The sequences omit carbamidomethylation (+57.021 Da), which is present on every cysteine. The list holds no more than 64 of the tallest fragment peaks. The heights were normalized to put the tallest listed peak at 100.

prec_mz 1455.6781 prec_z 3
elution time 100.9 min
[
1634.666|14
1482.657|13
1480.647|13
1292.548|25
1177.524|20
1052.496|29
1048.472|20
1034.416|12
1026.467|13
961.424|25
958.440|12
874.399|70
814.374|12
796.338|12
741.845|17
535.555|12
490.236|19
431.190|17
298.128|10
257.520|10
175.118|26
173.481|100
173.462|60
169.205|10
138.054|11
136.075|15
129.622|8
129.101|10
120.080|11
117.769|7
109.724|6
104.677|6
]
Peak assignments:
175.118,y1 +R
490.236,y3 +WE
874.399,y7
961.424,y8 +S
1048.472,y9 +S
1177.524,y10 +E
1292.548,y11 +D
1634.666,y14 +NDI
796.338,b7
1052.496,b9 +KQ
1482.657,b13
741.845,b13^2
431.190,int(PFAD)
120.080,imm(F)
136.075,imm(Y)
Plausible peptides:
- VADEAFYKQPFADVIGYVAAEEAFVNDIDESSPGTEWER - 0.90
Modified residues: none; Monoisotopic mass: 4364.0073 Da; Mass error: +1.2 ppm; Observed mass: 4364.012 Da; Residues the ladder does not order: V1-Y7, K8-Q9, P10-D13, V14-V25, N26-I28, P33-E36, W37-E38

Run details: The analysed material came from Homo sapiens. The sample: material: brain, cerebellar vermis; hemisphere: left; extract: TiO2 phosphopeptide enrichment. The protease used was trypsin. The mass spectrometer used was Orbitrap Fusion, with HCD as the fragmentation method.